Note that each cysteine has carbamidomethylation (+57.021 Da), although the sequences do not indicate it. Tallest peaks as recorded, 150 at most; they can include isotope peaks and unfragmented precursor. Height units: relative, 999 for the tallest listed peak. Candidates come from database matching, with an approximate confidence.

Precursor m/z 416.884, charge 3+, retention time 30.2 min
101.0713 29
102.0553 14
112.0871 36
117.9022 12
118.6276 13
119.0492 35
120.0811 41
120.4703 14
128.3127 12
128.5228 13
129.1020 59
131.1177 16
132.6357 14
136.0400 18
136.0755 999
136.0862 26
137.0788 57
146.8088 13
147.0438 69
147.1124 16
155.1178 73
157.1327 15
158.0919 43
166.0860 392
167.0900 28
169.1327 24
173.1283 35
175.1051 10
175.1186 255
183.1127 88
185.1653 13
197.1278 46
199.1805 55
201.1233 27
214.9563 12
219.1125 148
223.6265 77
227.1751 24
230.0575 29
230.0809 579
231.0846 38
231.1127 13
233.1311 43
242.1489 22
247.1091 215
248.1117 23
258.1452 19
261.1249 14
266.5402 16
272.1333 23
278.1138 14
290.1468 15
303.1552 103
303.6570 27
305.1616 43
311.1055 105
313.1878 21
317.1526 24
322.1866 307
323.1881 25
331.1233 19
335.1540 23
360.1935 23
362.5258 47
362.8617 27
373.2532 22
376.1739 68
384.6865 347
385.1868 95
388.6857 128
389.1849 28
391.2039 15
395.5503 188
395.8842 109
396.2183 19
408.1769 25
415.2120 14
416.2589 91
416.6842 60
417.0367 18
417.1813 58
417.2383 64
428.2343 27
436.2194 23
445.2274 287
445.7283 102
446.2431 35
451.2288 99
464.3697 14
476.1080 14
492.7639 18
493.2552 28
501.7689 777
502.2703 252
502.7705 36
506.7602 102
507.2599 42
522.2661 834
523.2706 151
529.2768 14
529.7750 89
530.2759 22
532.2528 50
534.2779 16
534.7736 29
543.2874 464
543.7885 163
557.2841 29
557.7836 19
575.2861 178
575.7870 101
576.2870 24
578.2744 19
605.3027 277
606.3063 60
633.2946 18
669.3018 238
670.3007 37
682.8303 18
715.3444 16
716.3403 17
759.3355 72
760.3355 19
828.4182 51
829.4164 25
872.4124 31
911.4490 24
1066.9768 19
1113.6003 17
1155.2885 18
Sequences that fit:
1) VM(+15.99)ILSQDRDR - 99%
Chemical formula: C50H89N17O18S | Calculated mass: 1247.6292 Da | Share of listed intensity explained: 37% | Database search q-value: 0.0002
Peak annotations: Imm-Q (101.07) | Imm-R-NH3 (112.09) | y1-NH3 (158.09) | y1 (175.12) | b2-CH4SO (183.11) | a2 (219.11) | y3++ (223.63) | b2 (247.11) | b2 13C (248.11) | y2-H2O (272.13) | y2 (290.15) | int. SQD (331.12) | b3 (360.19) | y6++ (388.69) | y6++ 13C (389.18) | prec-CH4SO+++ (395.55) | prec-CH4SO+++ 13C (395.88) | prec-CH4SO+++ 13C2 (396.22) | y3-H2O (428.23) | y7-H2O++ (436.22) | y7++ (445.23) | y7++ 13C (445.73) | y3 (446.24) | y8-H2O++ (492.76) | y8-NH3++ (493.26) | y8++ (501.77) | y8++ 13C (502.27) | y8++ 13C2 (502.77) | y9-CH4SO++ (543.29) | y9-CH4SO++ 13C (543.79) | y9++ (575.29) | y9++ 13C (575.79) | y9++ 13C2 (576.29) | y6-NH3 (759.34) | y6-NH3 13C (760.34) | y7-NH3 (872.41)

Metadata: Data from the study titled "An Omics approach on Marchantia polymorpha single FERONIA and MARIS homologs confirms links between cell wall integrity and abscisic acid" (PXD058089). Species: Marchantia polymorpha. The proteins had been digested by trypsin. Fragmentation: HCD; instrument: Q Exactive Plus.